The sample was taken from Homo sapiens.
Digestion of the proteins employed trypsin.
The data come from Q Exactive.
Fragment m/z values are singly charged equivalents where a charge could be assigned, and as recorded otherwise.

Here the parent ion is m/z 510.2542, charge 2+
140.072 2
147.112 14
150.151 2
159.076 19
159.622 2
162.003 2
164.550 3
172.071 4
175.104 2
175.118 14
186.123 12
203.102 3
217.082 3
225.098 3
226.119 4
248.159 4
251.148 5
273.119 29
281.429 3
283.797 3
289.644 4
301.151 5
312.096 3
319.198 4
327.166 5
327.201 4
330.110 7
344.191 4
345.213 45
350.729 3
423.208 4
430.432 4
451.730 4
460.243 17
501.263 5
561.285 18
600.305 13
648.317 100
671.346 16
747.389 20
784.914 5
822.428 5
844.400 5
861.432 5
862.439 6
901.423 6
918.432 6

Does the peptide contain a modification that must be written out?
Nope.

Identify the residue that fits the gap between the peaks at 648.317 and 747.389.
The residue mass of valine (V) is 99.068, which matches the gap of 99.072.

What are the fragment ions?
648.32  y(6)
345.21  y(3)
273.12  b(3)
747.39  y(7)
159.08  b(2)
561.29  y(5)
147.11  y(1)
901.42  y(9)-NH3
844.40  y(8)-NH3
861.43  y(8)
301.15  internal NVS
248.16  y(2)
172.07  internal GN
327.20  y(3)-H2O
217.08  internal SE

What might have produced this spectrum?
TGNVSSEPTK
Match probability: 99%
Other candidates: none close

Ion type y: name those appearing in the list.
y1, y2, y3, y5, y6, y7 and y8.